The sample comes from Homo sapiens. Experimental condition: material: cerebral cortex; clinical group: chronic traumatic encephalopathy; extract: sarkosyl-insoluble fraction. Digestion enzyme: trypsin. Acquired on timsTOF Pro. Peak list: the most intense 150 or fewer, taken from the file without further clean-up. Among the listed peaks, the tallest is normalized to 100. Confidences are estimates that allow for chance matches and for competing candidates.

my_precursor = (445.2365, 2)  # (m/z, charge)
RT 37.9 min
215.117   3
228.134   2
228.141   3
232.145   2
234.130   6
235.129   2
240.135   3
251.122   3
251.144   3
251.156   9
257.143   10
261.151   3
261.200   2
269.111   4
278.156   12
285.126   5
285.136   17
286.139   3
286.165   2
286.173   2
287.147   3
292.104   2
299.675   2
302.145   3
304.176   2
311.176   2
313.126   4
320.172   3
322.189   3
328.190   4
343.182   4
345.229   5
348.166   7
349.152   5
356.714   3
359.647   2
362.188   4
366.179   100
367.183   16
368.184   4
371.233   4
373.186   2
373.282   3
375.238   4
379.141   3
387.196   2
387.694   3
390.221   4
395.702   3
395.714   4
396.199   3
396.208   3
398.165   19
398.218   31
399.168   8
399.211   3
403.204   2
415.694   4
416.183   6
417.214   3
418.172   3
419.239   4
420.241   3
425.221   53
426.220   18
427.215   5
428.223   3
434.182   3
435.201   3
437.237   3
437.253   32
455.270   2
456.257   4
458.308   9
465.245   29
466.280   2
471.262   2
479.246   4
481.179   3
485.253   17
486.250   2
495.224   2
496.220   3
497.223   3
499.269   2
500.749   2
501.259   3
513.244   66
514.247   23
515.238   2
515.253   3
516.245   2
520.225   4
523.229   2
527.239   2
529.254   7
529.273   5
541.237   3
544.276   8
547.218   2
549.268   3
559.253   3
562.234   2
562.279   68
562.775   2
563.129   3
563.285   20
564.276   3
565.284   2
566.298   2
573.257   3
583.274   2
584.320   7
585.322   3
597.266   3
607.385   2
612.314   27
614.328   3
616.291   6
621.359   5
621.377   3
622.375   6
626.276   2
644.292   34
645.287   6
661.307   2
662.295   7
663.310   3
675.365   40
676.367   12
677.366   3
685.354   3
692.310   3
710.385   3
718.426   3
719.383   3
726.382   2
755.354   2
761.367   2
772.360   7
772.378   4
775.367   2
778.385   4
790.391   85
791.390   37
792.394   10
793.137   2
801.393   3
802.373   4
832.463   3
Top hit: VDLHFMK
Certainty: 99%
Modifications: none
Precursor error: +6.4 ppm
Explained intensity: 59%
Bonds covered: 5 of 6
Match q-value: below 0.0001
Measured neutral mass: 888.458 Da
Order not shown by the fragments: M6-K7
Ion assignments: y2+ 278.16, y3+ 425.22, y4+ 562.28, y5+ 675.37, y6+ 790.39, y6++ 395.70, b3+ 328.19, b4+ 465.25, b5+ 612.31, y6-H2O+ 772.38, a4+ 437.25, a5+ 584.32, internal DLH 366.18, internal LHF 398.22, internal DLHF 513.24, internal DLH isotope 367.18, internal DLH 2nd isotope 368.18, y3+ isotope 426.22, internal DLHF isotope 514.25, internal DLHF 2nd isotope 515.25, y4+ isotope 563.29, a5+ isotope 585.32, y5+ isotope 676.37, y5+ 2nd isotope 677.37, y6+ isotope 791.39, y6+ 2nd isotope 792.39